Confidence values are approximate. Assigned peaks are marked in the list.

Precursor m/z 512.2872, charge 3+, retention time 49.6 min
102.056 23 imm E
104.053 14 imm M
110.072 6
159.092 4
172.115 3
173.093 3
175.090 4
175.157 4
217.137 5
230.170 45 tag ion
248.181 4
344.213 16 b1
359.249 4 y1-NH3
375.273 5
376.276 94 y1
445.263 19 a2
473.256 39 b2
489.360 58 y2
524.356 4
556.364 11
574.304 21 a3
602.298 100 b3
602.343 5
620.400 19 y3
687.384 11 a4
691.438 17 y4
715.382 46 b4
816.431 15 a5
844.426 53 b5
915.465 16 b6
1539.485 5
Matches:
1. [TMT6plex]-NEELEAMIK[TMT6plex] [99%]
Elemental formula: C61[13C]8H117N13[15N]2O21S | Calculated monoisotopic mass: 1533.8478 Da | Mass error: -5.2 ppm | Explained intensity: 91% | Cleavages seen: 8 of 8 | Residues the ladder does not order: none

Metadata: Sample origin: Danio rerio. Digested with trypsin. Instrument of acquisition: Q Exactive.